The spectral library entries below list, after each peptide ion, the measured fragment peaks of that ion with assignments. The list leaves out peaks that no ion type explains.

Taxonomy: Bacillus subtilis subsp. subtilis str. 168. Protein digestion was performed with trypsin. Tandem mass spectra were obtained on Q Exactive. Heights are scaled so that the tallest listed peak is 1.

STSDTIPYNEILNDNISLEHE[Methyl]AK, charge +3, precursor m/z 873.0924
110.07 ... 0.085 imm. H
136.08 ... 0.184 imm. Y
161.09 ... 0.415 a2
171.08 ... 0.285 b2-18
187.14 ... 0.122 int. TI-28
189.09 ... 0.490 b2
203.07 ... 0.091 int. SD
215.14 ... 0.074 int. TI
217.08 ... 0.113 int. DT
218.15 ... 0.079 y2
233.13 ... 0.269 int. PY-28
244.09 ... 0.191 int. NE
258.11 ... 0.201 b3-18
261.12 ... 0.187 int. PY
286.10 ... 0.512 int. TSD-18
304.11 ... 0.483 int. TSD
357.18 ... 0.187 int. NEI
361.21 ... 0.103 y3
373.14 ... 0.106 b4-18
375.17 ... 0.323 int. PYN
391.15 ... 0.191 b4
407.16 ... 0.068 int. YNE
474.18 ... 0.435 b5-18
492.19 ... 0.354 b5
498.27 ... 0.278 y4
504.21 ... 0.756 int. PYNE
577.28 ... 0.098 a6
587.27 ... 0.140 b6-18
605.28 ... 0.096 b6
617.29 ... 0.382 int. PYNEI
627.31 ... 0.164 y5
730.38 ... 0.145 int. PYNEIL
740.40 ... 0.071 y6
827.43 ... 0.478 y7
940.51 ... 0.115 y8
1054.55 ... 0.241 y9
1169.58 ... 0.167 y10
1283.62 ... 0.720 y11
1396.71 ... 0.828 y12
1509.79 ... 0.093 y13
1994.97 ... 0.255 y17-18
2012.99 ... 1.000 y17
2126.06 ... 0.101 y18
ID confidence: very likely